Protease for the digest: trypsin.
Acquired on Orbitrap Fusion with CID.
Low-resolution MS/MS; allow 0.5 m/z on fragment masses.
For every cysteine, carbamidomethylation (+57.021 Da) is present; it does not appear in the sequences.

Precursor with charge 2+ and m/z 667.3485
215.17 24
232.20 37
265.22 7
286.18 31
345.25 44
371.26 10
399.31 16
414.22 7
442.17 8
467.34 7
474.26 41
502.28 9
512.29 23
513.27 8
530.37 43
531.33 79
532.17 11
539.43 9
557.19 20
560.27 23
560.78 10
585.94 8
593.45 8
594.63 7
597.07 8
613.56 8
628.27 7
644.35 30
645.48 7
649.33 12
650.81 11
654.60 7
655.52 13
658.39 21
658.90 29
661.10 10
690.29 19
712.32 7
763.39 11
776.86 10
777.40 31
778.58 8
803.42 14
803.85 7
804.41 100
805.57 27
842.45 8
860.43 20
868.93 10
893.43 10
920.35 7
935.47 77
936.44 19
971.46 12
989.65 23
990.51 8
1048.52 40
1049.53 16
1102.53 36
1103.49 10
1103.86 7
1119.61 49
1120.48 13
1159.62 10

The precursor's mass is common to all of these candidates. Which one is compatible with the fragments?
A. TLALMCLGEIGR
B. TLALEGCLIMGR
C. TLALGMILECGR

TLALMCLGEIGR, candidate A. b and y ion matches: 20 for A, 11 for B and 10 for C.

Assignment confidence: firm
Fragment ions:
* 215.17 = b2+
* 232.20 = y2+
* 286.18 = b3+
* 345.25 = y3+
* 371.26 = a4+
* 399.31 = b4+
* 474.26 = y4+
* 502.28 = a5+
* 512.29 = b5-H2O+
* 530.37 = b5+
* 531.33 = y5+
* 532.17 = y5+ isotope
* 560.27 = y10++
* 644.35 = y6+
* 645.48 = y6+ isotope
* 658.39 = precursor-H2O++
* 690.29 = b6+
* 803.42 = b7+
* 804.41 = y7+
* 805.57 = y7+ isotope
* 842.45 = b8-H2O+
* 860.43 = b8+
* 935.47 = y8+
* 936.44 = y8+ isotope
* 971.46 = b9-H2O+
* 989.65 = b9+
* 990.51 = b9+ isotope
* 1048.52 = y9+
* 1049.53 = y9+ isotope
* 1102.53 = b10+
* 1103.49 = b10+ isotope
* 1119.61 = y10+
* 1120.48 = y10+ isotope
* 1159.62 = b11+